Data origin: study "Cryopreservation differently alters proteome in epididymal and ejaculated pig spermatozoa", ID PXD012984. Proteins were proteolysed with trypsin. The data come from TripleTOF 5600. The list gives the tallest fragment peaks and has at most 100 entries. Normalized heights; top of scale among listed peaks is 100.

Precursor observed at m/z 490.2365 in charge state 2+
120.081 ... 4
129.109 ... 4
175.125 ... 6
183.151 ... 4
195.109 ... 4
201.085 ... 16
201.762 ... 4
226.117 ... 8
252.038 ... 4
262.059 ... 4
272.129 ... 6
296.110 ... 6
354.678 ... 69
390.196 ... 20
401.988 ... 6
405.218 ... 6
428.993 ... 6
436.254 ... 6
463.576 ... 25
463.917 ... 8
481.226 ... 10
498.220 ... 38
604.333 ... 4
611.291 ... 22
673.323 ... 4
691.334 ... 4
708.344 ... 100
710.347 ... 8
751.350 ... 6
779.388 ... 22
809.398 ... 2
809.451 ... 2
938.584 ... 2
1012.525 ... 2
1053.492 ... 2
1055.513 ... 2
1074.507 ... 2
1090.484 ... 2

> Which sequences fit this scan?
EAAPIC[+57.0215]YR (prob. 0.99)

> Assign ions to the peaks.
498.220 y3; 611.291 y4; 708.344 y5; 354.678 y5^2; 779.388 y6; 390.196 y6^2; 201.085 b2; 272.129 b3; 691.334 y5-NH3; 481.226 precursor-H2O^2

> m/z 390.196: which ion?
m/z 390.196 is y6^2: the last 6 residues (APICYR), charge 2+.

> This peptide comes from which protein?
Disintegrin and metalloproteinase domain-containing protein 20-like (LOC100525589, A0A8D0UCH4), residues 527 to 534; it is shared, with other genes numbering 1.

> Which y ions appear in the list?
y3, y4, y5 and y6.

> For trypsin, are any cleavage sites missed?
Missed cleavages: none.